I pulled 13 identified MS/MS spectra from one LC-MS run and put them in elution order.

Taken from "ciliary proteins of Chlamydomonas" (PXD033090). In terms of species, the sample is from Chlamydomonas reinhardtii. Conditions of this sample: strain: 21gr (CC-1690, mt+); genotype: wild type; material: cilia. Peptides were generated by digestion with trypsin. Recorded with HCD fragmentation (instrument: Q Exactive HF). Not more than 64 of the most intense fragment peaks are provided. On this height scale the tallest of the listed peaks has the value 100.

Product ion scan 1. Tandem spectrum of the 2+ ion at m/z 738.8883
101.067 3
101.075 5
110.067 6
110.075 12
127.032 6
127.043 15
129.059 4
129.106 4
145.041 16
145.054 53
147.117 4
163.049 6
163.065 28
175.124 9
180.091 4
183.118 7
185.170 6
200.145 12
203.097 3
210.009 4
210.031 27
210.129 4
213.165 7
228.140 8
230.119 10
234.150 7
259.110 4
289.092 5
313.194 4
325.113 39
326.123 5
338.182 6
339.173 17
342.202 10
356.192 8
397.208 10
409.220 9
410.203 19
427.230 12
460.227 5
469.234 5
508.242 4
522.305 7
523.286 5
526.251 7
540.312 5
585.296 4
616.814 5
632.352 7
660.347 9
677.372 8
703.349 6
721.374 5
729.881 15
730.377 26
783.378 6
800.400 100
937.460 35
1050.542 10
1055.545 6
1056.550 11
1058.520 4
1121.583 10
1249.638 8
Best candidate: QVQALHPGSQQQR - secure
Peaks accounted for: 338.182 b3-H2O, 356.192 b3, 409.220 b4-H2O, 410.203 b4-NH3, 427.230 b4, 460.227 y8-H2O²⁺, 469.234 y8²⁺, 522.305 b5-H2O, 523.286 b5-NH3, 540.312 b5, 616.814 y11-NH3²⁺, 660.347 b6-NH3, 677.372 b6, 703.349 y6, 729.881 precursor-H2O²⁺, 730.377 precursor-NH3²⁺, 783.378 y7-NH3, 800.400 y7, 937.460 y8, 1050.542 y9, 1121.583 y10, 1249.638 y11

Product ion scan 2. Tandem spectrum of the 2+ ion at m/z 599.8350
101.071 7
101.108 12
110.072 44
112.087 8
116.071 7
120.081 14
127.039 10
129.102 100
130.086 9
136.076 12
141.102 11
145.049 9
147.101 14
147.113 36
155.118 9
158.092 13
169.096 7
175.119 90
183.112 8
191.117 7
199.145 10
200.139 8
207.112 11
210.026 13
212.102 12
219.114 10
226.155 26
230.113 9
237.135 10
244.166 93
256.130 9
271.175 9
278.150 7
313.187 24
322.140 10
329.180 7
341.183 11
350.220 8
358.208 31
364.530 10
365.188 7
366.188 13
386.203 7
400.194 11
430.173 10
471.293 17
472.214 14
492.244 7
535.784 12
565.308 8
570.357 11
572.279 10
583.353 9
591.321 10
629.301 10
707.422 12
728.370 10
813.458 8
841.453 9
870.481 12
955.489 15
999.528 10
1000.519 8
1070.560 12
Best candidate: KAEYHVINPK - secure
Peaks accounted for: 101.108 a1, 110.072 immonium H, 129.102 y1-H2O, 130.086 y1-NH3, 136.076 immonium Y, 147.113 y1, 183.112 b2-NH3, 200.139 b2, 212.102 internal NP, 226.155 y2-H2O, 237.135 internal HV, 244.166 y2, 329.180 b3, 341.183 y3-NH3, 350.220 internal HVI, 358.208 y3, 430.173 internal EYH, 471.293 y4, 492.244 b4, 535.784 y9²⁺, 570.357 y5, 591.321 precursor-NH3²⁺, 629.301 b5, 707.422 y6, 728.370 b6, 813.458 a7, 841.453 b7, 870.481 y7, 955.489 b8, 999.528 y8, 1070.560 y9

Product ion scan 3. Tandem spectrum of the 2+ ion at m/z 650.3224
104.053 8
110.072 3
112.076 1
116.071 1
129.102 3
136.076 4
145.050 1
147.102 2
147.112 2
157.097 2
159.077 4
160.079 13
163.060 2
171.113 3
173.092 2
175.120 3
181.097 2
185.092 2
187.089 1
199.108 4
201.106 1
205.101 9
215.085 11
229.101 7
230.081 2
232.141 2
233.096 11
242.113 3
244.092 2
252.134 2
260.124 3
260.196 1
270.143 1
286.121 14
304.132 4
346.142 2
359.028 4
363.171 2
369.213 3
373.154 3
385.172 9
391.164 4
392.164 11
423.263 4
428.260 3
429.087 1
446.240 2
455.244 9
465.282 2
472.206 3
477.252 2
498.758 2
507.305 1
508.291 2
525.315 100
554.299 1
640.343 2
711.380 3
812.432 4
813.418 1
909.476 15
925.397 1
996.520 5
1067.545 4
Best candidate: MTASPTADPPVGR - secure
Peaks accounted for: 104.053 immonium M, 129.102 internal VG-CO, 157.097 internal VG, 159.077 internal AS, 171.113 internal PT-CO, 173.092 internal TA, 175.120 y1, 181.097 internal PT-H2O, 185.092 internal SP, 199.108 internal PT, 205.101 a2, 215.085 b2-H2O, 232.141 y2, 233.096 b2, 242.113 internal TAS-H2O, 252.134 internal PTA-H2O, 260.124 internal TAS, 270.143 internal PTA, 286.121 b3-H2O, 304.132 b3, 363.171 a4, 373.154 b4-H2O, 385.172 internal PTAD, 391.164 b4, 428.260 y4, 446.240 y9-H2O²⁺, 455.244 y9²⁺, 498.758 y10²⁺, 508.291 y5-NH3, 525.315 y5, 640.343 y6, 711.380 y7, 812.432 y8, 909.476 y9, 996.520 y10, 1067.545 y11

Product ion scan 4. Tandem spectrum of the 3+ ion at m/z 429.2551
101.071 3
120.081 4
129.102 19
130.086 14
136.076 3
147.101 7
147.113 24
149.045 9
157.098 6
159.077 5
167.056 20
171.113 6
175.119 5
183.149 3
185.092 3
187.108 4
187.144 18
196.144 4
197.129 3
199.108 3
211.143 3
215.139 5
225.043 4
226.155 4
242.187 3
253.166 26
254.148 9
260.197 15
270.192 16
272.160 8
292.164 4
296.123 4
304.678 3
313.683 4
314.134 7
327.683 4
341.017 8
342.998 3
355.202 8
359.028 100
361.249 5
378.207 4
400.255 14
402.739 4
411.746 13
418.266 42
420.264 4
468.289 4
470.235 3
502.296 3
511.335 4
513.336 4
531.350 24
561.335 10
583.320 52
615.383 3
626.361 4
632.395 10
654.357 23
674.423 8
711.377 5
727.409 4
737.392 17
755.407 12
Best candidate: LRPTDATLGTLK - secure
Peaks accounted for: 129.102 y1-H2O, 130.086 y1-NH3, 147.113 y1, 159.077 internal GT, 171.113 internal LG, 175.119 b3-H2O²⁺, 187.144 internal TL-CO, 197.129 internal TL-H2O, 199.108 internal PT, 215.139 internal TL, 242.187 y2-H2O, 253.166 b2-NH3, 254.148 internal TLG-H2O, 260.197 y2, 270.192 b2, 272.160 internal TLG, 292.164 b5²⁺, 296.123 internal PTD-H2O, 314.134 internal PTD, 327.683 b6²⁺, 361.249 y3, 378.207 b7²⁺, 400.255 y4-H2O, 418.266 y4, 468.289 b4, 470.235 internal RPTD, 513.336 y5-H2O, 531.350 y5, 583.320 b5, 626.361 a6, 632.395 y6, 654.357 b6, 727.409 a7, 737.392 b7-H2O, 755.407 b7

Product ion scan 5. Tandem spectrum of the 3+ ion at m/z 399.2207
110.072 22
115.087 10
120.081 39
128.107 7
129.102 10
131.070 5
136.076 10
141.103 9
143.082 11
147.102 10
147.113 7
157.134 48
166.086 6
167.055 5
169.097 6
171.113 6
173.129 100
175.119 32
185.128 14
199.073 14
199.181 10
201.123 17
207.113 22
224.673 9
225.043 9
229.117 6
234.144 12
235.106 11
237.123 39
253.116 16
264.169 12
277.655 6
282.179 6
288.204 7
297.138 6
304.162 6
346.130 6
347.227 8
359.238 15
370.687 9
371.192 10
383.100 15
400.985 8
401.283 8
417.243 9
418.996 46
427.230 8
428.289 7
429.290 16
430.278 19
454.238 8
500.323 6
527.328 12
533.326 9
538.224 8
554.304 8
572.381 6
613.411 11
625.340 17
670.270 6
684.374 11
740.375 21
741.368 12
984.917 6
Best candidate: SLAAIDAHLER - secure
Peaks accounted for: 110.072 immonium H, 173.129 a2, 175.119 y1, 201.123 b2, 277.655 y4²⁺, 304.162 y2, 370.687 y6²⁺, 371.192 internal AAID, 417.243 y3, 427.230 y7²⁺, 454.238 y8-NH3²⁺, 554.304 y4, 625.340 y5, 740.375 y6
Likely co-fragmented peptide: DLHDGMPAALR, 3+, precursor 399.20. Ions: 229.117 b2, 288.204 y2, 359.238 y3, 430.278 y4, 527.328 y5, 538.224 b5

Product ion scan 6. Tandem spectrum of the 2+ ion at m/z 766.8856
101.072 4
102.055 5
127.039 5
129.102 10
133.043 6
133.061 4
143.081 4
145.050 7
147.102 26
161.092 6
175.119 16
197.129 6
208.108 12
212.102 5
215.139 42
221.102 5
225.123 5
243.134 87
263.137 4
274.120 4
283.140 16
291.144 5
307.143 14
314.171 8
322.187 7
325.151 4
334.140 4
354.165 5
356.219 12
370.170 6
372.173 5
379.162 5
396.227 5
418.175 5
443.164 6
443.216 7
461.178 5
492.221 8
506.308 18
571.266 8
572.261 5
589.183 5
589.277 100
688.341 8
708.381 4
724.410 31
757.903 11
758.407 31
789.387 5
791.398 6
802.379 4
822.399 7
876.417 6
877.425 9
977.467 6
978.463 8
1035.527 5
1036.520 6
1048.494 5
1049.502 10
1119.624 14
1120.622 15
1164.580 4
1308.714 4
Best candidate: IELEATSTVPGQC[+57.0215]K - secure
Peaks accounted for: 101.072 immonium Q, 102.055 immonium E, 129.102 y1-H2O, 133.043 immonium C(cam), 197.129 internal VP, 215.139 a2, 225.123 b2-H2O, 243.134 b2, 283.140 internal PGQ, 307.143 y2, 314.171 internal LEA, 354.165 internal ELE-H2O, 356.219 b3, 372.173 internal ELE, 418.175 y3-NH3, 492.221 y4, 589.277 y5, 688.341 y6, 789.387 y7, 876.417 y8, 977.467 y9, 1048.494 y10

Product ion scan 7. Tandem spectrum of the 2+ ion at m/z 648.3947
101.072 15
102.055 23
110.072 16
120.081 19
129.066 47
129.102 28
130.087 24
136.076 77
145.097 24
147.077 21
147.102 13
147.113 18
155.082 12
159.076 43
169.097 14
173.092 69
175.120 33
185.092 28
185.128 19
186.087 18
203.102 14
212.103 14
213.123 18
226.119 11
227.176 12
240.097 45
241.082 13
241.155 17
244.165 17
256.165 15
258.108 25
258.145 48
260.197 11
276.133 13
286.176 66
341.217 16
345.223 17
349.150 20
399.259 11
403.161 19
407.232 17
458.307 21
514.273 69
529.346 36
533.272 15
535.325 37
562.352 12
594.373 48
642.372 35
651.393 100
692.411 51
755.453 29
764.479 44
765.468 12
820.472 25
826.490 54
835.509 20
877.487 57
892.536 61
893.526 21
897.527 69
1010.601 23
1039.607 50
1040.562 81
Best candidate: TALLAALKPQGGR - secure
Peaks accounted for: 101.072 immonium Q, 145.097 a2, 155.082 b2-H2O, 173.092 b2, 175.120 y1, 256.165 internal LAA, 286.176 b3, 399.259 b4, 514.273 y5, 562.352 y11²⁺, 642.372 y6, 755.453 y7, 826.490 y8, 897.527 y9
Likely co-fragmented peptide: SAVFGAIGPPRPK, 2+, precursor 648.87. Ions: 147.113 y1, 159.076 b2, 244.165 y2, 258.145 b3, 533.272 b6, 594.373 y5, 651.393 y6, 764.479 y7, 892.536 y9, 1039.607 y10

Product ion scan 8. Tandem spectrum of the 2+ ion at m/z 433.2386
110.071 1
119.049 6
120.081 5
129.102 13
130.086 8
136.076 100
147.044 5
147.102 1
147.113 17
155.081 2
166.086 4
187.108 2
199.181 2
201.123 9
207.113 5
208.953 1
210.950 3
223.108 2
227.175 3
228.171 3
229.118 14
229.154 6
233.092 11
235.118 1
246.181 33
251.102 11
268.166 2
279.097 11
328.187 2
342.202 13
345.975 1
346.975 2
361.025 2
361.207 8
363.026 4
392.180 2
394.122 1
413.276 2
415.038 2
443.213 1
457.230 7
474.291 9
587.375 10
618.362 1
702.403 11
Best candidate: YDILDVK - secure
Peaks accounted for: 129.102 y1-H2O, 130.086 y1-NH3, 136.076 immonium Y, 147.113 y1, 199.181 internal IL-CO, 201.123 internal DI-CO, 227.175 internal IL, 228.171 y2-H2O, 229.118 internal DI, 229.154 y2-NH3, 246.181 y2, 251.102 a2, 279.097 b2, 328.187 internal LDV, 342.202 internal DIL, 361.207 y3, 392.180 b3, 457.230 internal DILD, 474.291 y4, 587.375 y5, 702.403 y6

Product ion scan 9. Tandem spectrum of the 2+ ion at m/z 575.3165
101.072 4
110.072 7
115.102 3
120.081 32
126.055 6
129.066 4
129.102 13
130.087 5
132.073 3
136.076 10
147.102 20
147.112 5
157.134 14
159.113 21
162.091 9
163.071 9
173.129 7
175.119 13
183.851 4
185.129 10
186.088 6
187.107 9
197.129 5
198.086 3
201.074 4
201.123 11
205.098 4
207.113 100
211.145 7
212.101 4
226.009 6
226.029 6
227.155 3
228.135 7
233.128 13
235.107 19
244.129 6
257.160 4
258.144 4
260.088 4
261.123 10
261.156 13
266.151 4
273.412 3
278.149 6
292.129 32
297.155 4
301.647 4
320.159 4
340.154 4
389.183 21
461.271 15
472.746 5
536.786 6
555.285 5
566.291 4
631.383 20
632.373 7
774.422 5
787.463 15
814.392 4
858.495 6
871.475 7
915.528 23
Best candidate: SFGAGVGLSINK - secure
Peaks accounted for: 101.072 internal GA-CO, 120.081 immonium F, 129.066 internal GA, 129.102 y1-H2O, 130.087 y1-NH3, 147.112 y1, 173.129 internal LS-CO, 186.088 internal GAG, 201.123 internal LS, 205.098 internal FG, 207.113 a2, 228.135 internal IN, 235.107 b2, 244.129 y2-NH3, 258.144 internal GLS, 261.156 y2, 292.129 b3, 461.271 y4, 631.383 y6, 787.463 y8, 858.495 y9, 871.475 b10-H2O, 915.528 y10

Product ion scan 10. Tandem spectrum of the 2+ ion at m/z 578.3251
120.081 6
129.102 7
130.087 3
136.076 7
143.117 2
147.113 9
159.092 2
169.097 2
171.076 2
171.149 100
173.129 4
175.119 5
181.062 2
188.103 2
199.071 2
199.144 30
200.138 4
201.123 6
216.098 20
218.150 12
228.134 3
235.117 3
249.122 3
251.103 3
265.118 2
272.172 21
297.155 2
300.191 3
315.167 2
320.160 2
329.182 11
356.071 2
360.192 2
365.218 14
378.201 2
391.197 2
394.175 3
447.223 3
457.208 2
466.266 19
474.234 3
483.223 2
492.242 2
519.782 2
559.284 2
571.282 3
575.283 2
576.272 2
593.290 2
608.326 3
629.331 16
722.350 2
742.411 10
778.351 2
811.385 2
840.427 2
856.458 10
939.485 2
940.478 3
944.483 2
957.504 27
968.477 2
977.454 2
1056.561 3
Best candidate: VVTNLYTFAK - secure
Peaks accounted for: 120.081 immonium F, 129.102 y1-H2O, 130.087 y1-NH3, 136.076 immonium Y, 147.113 y1, 171.149 a2, 188.103 internal TN-CO, 199.144 b2, 200.138 y2-H2O, 201.123 y2-NH3, 216.098 internal TN, 218.150 y2, 228.134 internal NL, 249.122 internal TF, 265.118 internal YT, 300.191 b3, 315.167 y5²⁺, 320.160 internal TFA, 329.182 internal TNL, 360.192 internal LYT-H2O, 365.218 y3, 378.201 internal LYT, 391.197 internal NLY, 466.266 y4, 483.223 internal YTFA, 492.242 internal TNLY, 519.782 y9-H2O²⁺, 629.331 y5, 742.411 y6, 856.458 y7, 939.485 y8-H2O, 940.478 y8-NH3, 957.504 y8

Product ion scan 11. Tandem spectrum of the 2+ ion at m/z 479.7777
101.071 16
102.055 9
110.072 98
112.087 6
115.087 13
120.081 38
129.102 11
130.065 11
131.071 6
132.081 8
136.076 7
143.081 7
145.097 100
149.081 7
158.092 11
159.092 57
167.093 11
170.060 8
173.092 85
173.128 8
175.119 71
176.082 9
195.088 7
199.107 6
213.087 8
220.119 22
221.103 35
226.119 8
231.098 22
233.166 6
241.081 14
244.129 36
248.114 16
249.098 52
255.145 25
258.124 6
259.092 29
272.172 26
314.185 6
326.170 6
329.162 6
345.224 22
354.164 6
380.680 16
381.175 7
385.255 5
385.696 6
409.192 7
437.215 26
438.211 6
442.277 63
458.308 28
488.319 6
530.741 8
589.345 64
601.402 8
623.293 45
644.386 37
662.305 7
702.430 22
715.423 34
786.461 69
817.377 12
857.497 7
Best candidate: TAAAWLGLR - secure
Peaks accounted for: 112.087 immonium R-NH3, 145.097 a2, 158.092 y1-NH3, 159.092 immonium W, 173.092 b2, 175.119 y1, 226.119 b3-H2O, 244.129 b3, 314.185 y5-NH3²⁺, 329.162 internal AAW, 345.224 y3, 458.308 y4, 644.386 y5, 715.423 y6, 786.461 y7, 857.497 y8
Likely co-fragmented peptide: EEIFGLPR, 2+, precursor 480.76. Ions: 259.092 b2, 272.172 y2, 385.255 y3, 442.277 y4, 589.345 y5, 702.430 y6

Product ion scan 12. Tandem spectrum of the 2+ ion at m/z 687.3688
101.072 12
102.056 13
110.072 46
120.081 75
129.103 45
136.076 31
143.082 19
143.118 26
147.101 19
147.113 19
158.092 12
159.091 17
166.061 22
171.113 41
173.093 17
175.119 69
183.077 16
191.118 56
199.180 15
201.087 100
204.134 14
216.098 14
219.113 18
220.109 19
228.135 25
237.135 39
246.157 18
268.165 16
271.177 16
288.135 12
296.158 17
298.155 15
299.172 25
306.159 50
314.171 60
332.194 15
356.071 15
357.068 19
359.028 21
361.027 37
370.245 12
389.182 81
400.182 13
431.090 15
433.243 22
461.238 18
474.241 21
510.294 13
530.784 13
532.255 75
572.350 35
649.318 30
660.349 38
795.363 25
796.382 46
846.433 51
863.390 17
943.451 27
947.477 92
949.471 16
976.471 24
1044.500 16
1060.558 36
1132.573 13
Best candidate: EALLTWKPEMR - secure
Peaks accounted for: 102.056 a1, 158.092 y1-NH3, 159.091 immonium W, 173.093 a2, 175.119 y1, 183.077 b2-H2O, 201.087 b2, 296.158 b3-H2O, 306.159 y2, 314.171 b3, 474.241 y7²⁺, 510.294 b5-H2O, 530.784 y8²⁺, 532.255 y4, 660.349 y5, 846.433 y6, 947.477 y7, 1060.558 y8

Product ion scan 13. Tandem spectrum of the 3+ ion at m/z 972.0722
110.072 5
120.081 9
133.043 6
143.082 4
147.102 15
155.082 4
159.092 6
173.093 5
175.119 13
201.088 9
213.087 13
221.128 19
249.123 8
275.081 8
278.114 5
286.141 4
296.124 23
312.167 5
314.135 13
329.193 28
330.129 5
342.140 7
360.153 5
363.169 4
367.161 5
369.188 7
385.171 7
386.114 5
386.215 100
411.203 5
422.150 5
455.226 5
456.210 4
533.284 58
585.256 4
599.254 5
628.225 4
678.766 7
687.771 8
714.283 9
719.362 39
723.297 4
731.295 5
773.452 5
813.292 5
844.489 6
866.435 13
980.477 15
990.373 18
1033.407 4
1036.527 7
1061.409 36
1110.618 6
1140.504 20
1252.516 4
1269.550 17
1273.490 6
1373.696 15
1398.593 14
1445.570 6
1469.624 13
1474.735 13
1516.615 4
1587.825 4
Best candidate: TFNAC[+57.0215]HGSDAPDTAAEEC[+57.0215]NFWFGPGR - secure
Peaks accounted for: 110.072 immonium H, 120.081 immonium F, 133.043 immonium C(cam), 143.082 internal AA, 155.082 internal GP, 159.092 immonium W, 173.093 internal TA, 175.119 y1, 201.088 internal AE, 213.087 internal PD, 221.128 a2, 249.123 b2, 275.081 internal C[+57.0215]N, 296.124 internal PDT-H2O, 312.167 y3-NH3, 314.135 internal PDT, 329.193 y3, 330.129 internal AEE, 363.169 b3, 369.188 y4-NH3, 385.171 internal APDT, 386.215 y4, 422.150 internal C[+57.0215]NF, 456.210 internal PDTAA, 533.284 y5, 678.766 b13-H2O²⁺, 687.771 b13²⁺, 714.283 b14-H2O²⁺, 719.362 y6, 723.297 b14²⁺, 731.295 b6, 866.435 y7, 980.477 y8, 990.373 b9, 1061.409 b10, 1140.504 y9, 1252.516 y10-NH3, 1269.550 y10, 1273.490 b12, 1398.593 y11, 1445.570 b14, 1469.624 y12, 1516.615 b15